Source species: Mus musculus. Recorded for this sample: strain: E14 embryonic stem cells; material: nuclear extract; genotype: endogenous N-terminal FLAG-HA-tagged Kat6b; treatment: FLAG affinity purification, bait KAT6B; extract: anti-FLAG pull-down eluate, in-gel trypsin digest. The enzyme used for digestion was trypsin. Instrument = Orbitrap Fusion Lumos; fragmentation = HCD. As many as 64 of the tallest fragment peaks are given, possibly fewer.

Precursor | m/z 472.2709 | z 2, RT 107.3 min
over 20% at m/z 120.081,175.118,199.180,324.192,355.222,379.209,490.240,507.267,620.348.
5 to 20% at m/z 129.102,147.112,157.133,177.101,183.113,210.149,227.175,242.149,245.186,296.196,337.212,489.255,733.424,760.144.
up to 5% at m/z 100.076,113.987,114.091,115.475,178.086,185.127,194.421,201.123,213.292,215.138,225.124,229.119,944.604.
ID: (-17.03)-QVIIQGFR, confident, 99%
PTMs: cyclisation to pyroglutamate on the N-terminus; Calculated mass: 942.5287 Da; Explained intensity: 75%; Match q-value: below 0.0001; Protein match: Structural maintenance of chromosomes protein 3 (Smc3, Q9CW03); Position in protein: 5-12; Organism: Mus musculus; Precursor neutral mass: 942.527 Da
Assignments:
* 120.081 = immonium F
* 175.118 = y1+
* 183.113 = a2+
* 199.180 = int(II-CO)
* 227.175 = int(II)
* 242.149 = int(IQ)
* 296.196 = a3+
* 324.192 = b3+
* 379.209 = y3+
* 489.255 = y4-H2O+
* 490.240 = y4-NH3+
* 507.267 = y4+
* 620.348 = y5+